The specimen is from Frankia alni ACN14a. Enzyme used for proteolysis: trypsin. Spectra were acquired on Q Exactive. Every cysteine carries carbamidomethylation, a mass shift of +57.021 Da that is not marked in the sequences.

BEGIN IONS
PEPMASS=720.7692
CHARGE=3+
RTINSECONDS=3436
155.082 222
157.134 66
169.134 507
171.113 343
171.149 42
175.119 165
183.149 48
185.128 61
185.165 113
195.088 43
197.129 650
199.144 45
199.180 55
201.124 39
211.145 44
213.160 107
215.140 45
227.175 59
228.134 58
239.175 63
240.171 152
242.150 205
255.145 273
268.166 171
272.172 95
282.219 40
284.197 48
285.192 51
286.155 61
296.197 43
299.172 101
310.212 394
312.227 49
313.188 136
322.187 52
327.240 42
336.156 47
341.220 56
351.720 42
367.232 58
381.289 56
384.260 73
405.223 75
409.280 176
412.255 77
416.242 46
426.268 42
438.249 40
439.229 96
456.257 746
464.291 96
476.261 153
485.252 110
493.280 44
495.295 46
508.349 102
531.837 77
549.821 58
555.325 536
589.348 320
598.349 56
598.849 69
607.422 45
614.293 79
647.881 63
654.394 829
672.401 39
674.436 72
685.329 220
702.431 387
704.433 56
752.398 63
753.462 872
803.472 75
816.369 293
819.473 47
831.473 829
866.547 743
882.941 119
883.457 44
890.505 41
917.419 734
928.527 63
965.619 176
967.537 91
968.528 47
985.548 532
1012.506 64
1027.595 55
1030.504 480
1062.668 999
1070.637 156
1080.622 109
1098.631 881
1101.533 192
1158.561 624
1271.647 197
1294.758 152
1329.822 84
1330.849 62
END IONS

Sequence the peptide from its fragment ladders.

The uncharged mass of the precursor at m/z 720.7692 (3+) is 2159.286 Da.

y series read C-terminus first; origin at water plus a proton (19.018):
y1 175.119: +156.101 = R
y2 272.172: +97.053 = P
y4 456.257: +184.085 = a mass that would fit P + S
y5 555.325: +99.068 = V
y6 654.394: +99.069 = V
y7 753.462: +99.068 = V
y8 866.547: +113.085 = L/I
y9 965.619: +99.072 = V
y10 1062.668: +97.049 = P
y? 1329.822: +267.154 = a gap (residues unknown)
Difference between MH+ and the last y ion: 830.47 = a gap (residues unknown)

b ladder (N-terminus first), start = proton (1.007):
b2 195.088: +194.081 = a mass that would fit G + H
b4 405.223: +210.135 = a mass that would fit L/I + P
b5 476.261: +71.038 = A
b6 589.348: +113.087 = L/I
b7 702.431: +113.083 = L/I
b8 831.473: +129.042 = E
b9 928.527: +97.054 = P
b10 985.548: +57.021 = G
b11 1098.631: +113.083 = L/I
b13 1294.758: +196.127 = a mass that would fit P + V

So far the sequence reads [gap 194.081][gap 210.135]ALLEPGLPVLVVV[gap 184.085]PR, with masses in place of the unread parts. Leu and Ile weigh the same, so both are written L.

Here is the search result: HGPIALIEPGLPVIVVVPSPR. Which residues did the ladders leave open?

194.081 Da is HG, whose residues add up to 194.080.
210.135 Da is PI, whose residues add up to 210.137.
184.085 Da is PS, whose residues add up to 184.085.
Total: 2159.283 Da calculated, 2159.286 Da from the precursor.

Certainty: high
Peak annotations: int(GP) at 155.082 | int(IA-CO) at 157.134 | int(PV-CO) at 169.134 | int(GL) at 171.113 | int(VV-CO) at 171.149 | y1 at 175.119 | int(PI-CO) at 183.149 | int(IA) at 185.128 | int(VI-CO) at 185.165 | b2 at 195.088 | int(PV) at 197.129 | int(VV) at 199.144 | int(LI-CO) at 199.180 | int(PI) at 211.145 | int(VI) at 213.160 | int(LI) at 227.175 | y2-NH3 at 255.145 | int(GPI) at 268.166 | y2 at 272.172 | int(VVP) at 296.197 | int(LPV) at 310.212 | int(VIV) at 312.227 | b7^2 at 351.720 | int(GLPV) at 367.232 | b4 at 405.223 | int(PVIV) at 409.280 | b8^2 at 416.242 | y4-H2O at 438.249 | y4-NH3 at 439.229 | y4 at 456.257 | int(PGLPV) at 464.291 | b5 at 476.261 | b10^2 at 493.280 | int(PIALI) at 508.349 | y10^2 at 531.837 | b11^2 at 549.821 | y5 at 555.325 | b6 at 589.348 | b12^2 at 598.349 | b12^2 13C at 598.849 | int(PVIVVV) at 607.422 | b13^2 at 647.881 | y6 at 654.394 | a7 at 674.436 | b7 at 702.431 | y7 at 753.462 | b8 at 831.473 | y8 at 866.547 | b9 at 928.527 | y9 at 965.619 | b10-H2O at 967.537 | b10 at 985.548 | y10 at 1062.668 | a11 at 1070.637 | b11-H2O at 1080.622 | b11 at 1098.631 | b13 at 1294.758 | y13 at 1329.822